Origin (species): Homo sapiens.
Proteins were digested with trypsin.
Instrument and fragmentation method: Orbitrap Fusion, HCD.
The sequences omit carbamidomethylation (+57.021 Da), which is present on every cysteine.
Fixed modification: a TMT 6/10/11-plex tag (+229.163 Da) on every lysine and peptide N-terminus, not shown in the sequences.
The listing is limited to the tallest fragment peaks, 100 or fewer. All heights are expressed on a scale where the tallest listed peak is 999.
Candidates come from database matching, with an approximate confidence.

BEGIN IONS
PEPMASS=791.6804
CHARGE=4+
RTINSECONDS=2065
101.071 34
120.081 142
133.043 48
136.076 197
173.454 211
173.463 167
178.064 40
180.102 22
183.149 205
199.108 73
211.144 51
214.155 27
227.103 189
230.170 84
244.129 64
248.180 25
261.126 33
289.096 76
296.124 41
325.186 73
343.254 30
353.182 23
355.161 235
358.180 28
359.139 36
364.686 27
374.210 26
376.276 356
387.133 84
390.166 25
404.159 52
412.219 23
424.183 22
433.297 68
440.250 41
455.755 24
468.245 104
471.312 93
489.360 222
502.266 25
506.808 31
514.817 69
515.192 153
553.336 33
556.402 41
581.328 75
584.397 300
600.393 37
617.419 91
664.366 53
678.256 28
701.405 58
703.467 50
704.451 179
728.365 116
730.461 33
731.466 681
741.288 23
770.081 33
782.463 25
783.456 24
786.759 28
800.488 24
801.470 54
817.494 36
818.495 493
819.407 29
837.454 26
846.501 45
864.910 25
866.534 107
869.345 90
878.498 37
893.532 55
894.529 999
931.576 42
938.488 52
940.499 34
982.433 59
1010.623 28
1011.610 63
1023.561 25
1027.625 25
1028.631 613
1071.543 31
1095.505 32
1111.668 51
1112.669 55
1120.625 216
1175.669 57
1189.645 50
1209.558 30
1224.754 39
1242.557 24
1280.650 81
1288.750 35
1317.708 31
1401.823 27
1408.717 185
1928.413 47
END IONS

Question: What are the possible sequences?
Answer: LQLFYPECQPEQILM(+15.99)PINSQLK 99%

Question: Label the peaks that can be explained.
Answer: 894.529 (b5); 731.466 (b4); 1028.631 (y7); 818.495 (y5); 376.276 (y1); 584.397 (b3); 355.161 (int. QPE); 489.360 (y2); 1120.625 (b7); 183.149 (int. PI-CO); 136.076 (imm Y); 227.103 (int. PE); 1408.717 (b9); 704.451 (y4); 515.192 (int. PECQ); 120.081 (imm F); 728.365 (int. PEQILM(+15.99)); 866.534 (a5); 468.245 (int. PEQI); 471.312 (b2); 617.419 (y3); 387.133 (int. PEC); 230.170 (cleaved tag); 1280.650 (b8); 289.096 (int. CQ); 581.328 (int. PEQIL); 199.108 (int. PE-CO); 325.186 (int. PIN); 514.817 (y7++); 1011.610 (y7-NH3); 1175.669 (y8); 1112.669 (y8-CH4SO iso1); 801.470 (y5-NH3); 211.144 (int. PI); 1111.668 (y8-CH4SO); 703.467 (a4); 133.043 (imm C(cam)); 846.501 (y13-CH4SO++); 931.576 (y6); 556.402 (a3); 1224.754 (y9-CH4SO); 878.498 (y13++); 600.393 (y3-NH3); 1288.750 (y9); 101.071 (imm Q); 261.126 (int. LM(+15.99)); 343.254 (b1); 358.180 (int. LM(+15.99)P); 1010.623 (y7-H2O); 1401.823 (y10); 374.210 (int. ILM(+15.99)); 502.266 (int. QILM(+15.99)); 390.166 (int. YPE); 800.488 (y5-H2O); 412.219 (int. PINS); 741.288 (int. PECQPE)